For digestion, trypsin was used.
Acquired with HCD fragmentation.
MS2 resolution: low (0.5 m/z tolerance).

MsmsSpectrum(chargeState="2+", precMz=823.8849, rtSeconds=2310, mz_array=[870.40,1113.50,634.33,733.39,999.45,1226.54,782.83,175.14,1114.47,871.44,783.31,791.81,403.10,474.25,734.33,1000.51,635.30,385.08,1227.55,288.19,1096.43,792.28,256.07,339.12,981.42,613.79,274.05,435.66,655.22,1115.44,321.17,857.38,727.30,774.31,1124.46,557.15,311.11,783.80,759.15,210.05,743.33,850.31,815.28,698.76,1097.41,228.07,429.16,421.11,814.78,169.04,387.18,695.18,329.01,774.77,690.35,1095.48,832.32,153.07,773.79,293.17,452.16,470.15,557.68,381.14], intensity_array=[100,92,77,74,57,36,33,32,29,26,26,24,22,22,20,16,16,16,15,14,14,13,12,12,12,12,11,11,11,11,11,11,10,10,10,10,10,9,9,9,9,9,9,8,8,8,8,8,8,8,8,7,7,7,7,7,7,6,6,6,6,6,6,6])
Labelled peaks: 175.14 [y1+], 288.19 [y2+], 387.18 [y3+], 474.25 [y4+], 634.33 [y5+], 733.39 [y6+], 870.40 [y7+], 435.66 [y7++], 999.45 [y8+], 1113.50 [y9+], 557.15 [y9++], 1226.54 [y10+], 613.79 [y10++], 274.05 [b3+], 421.11 [b4+], 981.42 [y8-H2O+], 1095.48 [y9-H2O+], 1096.43 [y9-NH3+], 169.04 [b2-H2O+], 256.07 [b3-H2O+], 403.10 [b4-H2O+], 814.78 [precursor-H2O++], 635.30 [y5+ isotope], 734.33 [y6+ isotope], 871.44 [y7+ isotope], 1000.51 [y8+ isotope], 1097.41 [y9-NH3+ isotope], 1114.47 [y9+ isotope], 1227.55 [y10+ isotope]
Matches:
1. EGSM[Oxidation]LNEHVC[Carbamidomethyl]SVIR [high]
PTMs: oxidation on M4 and carbamidomethylation on C10 | Formula: C66H111N21O24S2 | Theoretical neutral mass: 1645.7552 Da | Mass error: +0.0 ppm | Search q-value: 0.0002 | Precursor neutral mass: 1645.755 Da | Stretches of unproven order: E1-S3